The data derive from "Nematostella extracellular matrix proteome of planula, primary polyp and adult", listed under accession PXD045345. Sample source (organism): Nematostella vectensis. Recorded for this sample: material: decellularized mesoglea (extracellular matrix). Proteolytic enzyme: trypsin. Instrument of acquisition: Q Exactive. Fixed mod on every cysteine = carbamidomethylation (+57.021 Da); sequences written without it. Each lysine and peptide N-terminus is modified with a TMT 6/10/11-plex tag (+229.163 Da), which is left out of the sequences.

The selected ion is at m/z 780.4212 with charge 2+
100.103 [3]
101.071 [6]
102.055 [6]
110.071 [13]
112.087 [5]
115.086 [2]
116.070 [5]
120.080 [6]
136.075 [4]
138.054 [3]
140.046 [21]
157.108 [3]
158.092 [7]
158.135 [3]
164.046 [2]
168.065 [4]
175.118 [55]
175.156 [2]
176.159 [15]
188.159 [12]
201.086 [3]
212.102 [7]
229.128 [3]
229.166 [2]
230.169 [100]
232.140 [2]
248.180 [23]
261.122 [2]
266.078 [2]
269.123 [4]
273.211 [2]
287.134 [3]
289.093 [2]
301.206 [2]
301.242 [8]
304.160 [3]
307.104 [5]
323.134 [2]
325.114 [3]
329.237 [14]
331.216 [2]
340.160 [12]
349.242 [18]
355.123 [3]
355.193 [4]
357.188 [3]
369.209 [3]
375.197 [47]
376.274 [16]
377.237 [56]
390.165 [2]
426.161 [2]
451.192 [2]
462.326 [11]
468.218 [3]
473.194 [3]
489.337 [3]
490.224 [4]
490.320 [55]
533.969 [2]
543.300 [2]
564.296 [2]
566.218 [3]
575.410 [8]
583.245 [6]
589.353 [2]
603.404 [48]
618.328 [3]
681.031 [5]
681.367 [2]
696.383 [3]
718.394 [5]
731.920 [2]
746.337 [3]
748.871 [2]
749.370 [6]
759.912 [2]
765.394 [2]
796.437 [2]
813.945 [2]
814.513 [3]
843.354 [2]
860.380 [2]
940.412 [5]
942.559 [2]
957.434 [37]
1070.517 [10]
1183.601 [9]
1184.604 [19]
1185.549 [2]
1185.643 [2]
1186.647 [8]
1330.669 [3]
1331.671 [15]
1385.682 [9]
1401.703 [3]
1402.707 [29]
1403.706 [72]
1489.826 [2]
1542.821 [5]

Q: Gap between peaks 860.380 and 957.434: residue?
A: Taking the difference yields 97.054, in agreement with proline (P), residue mass 97.053.

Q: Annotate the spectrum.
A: 175.118 y1 +R | 304.160 y2 +E | 375.197 y3 +A | 490.224 y4 +D | 746.337 y6 +QQ | 860.380 y7 +N | 957.434 y8 +P | 1070.517 y9 +L | 1183.601 y10 +L | 377.237 b1 +F | 490.320 b2 +L | 603.404 b3 +L | 942.559 b6 +PNQ | 1185.643 b8 +QD | 157.108 y1-H2O | 158.092 y1-NH3 | 287.134 y2-NH3 | 357.188 y3-H2O | 473.194 y4-NH3 | 843.354 y7-NH3 | 940.412 y8-NH3 | 349.242 a1 | 462.326 a2 | 575.410 a3 | 201.086 internal AE | 212.102 internal PN | 340.160 internal PNQ | 468.218 internal PNQQ | 583.245 internal PNQQD | 101.071 Imm-Q | 102.055 Imm-E | 112.087 Imm-R-NH3 | 120.080 Imm-F | 230.169 cleaved tag

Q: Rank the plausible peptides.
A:
  FLLPNQQDAER | 99%

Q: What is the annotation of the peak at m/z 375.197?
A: That's y3 at m/z 375.197, in other words the last 3 residues (AER), charge 1+.

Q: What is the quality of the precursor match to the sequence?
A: Theoretical m/z = 780.4226, thus error = -1.8 ppm.